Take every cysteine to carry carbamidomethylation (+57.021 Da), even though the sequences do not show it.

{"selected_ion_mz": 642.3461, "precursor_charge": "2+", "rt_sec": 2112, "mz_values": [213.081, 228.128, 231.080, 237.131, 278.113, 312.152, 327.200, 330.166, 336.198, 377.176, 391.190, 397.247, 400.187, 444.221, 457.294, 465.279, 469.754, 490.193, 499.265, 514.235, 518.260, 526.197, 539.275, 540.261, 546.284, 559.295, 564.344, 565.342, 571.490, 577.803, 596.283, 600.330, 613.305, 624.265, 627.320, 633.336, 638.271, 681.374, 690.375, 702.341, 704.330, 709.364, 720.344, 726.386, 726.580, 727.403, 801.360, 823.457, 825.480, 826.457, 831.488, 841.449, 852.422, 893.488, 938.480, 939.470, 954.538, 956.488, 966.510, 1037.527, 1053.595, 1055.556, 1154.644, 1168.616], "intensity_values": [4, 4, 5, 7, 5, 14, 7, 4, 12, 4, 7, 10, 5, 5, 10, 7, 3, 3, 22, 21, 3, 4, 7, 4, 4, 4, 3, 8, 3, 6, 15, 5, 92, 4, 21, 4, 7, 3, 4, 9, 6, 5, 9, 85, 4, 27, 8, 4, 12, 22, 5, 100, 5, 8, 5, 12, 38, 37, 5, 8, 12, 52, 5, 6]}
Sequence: ETVINYVHVPL
Est. probability: 99%
Modified residues: none; Mass error: -11.3 ppm; Bond coverage: 9 of 10; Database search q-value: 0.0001; Protein: CAP20-like protein (PDIGIT_LOCUS8501, A0A9W4XNX9); Location: 113-123; Species: Periconia digitata; Termini: one end was not made by the enzyme; Order not shown by the fragments: P10-L11
Fragment assignments:
mz,ion
213.081,b(2)-18
237.131,VH internal
278.113,NY internal
312.152,b(3)-18
327.200,VIN internal
330.166,b(3)
336.198,VHV internal
377.176,NYV internal
465.279,y(4)
499.265,YVHV internal
514.235,NYVH internal
539.275,b(5)-18
540.261,b(5)-17
564.344,y(5)
633.336,precursor-18^2
702.341,b(6)-18
720.344,b(6)
727.403,y(6)
841.449,y(7)
938.480,b(8)-18
939.470,b(8)-17
954.538,y(8)
956.488,b(8)
1037.527,b(9)-18
1053.595,y(9)
1055.556,b(9)
1154.644,y(10)

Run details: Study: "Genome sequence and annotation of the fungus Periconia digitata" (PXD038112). Taxonomy: Periconia digitata. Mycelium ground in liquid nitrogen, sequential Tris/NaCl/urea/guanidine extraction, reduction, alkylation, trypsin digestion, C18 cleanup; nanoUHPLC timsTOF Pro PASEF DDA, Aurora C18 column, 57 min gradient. The proteins underwent trypsin digestion. What were the spectra measured on? timsTOF Pro.